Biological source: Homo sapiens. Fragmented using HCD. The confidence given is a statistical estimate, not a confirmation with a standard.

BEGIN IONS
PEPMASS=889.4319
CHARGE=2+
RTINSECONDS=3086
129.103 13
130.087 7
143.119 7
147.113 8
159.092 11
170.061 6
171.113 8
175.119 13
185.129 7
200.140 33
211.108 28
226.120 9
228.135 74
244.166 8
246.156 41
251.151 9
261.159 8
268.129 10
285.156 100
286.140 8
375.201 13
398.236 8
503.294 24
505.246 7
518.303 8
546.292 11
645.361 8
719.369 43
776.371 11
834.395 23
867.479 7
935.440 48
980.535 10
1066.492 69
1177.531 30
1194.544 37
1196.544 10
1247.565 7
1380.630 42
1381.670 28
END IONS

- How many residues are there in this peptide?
  The peptide is 15 residues long.

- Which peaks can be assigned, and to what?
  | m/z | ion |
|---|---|
| 143.12 | internal LG-CO |
| 159.09 | immonium W |
| 171.11 | internal LG |
| 175.12 | y1 |
| 200.14 | a2 |
| 211.11 | b2-NH3 |
| 228.14 | b2 |
| 246.16 | y2 |
| 268.13 | b3-NH3 |
| 285.16 | b3 |
| 375.20 | y3 |
| 503.29 | y4 |
| 719.37 | y6 |
| 834.40 | y7 |
| 935.44 | y8 |
| 1066.49 | y9 |
| 1194.54 | y10 |
| 1380.63 | y11 |

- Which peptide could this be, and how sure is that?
  NLGLWQMTDSEKEAR [99%]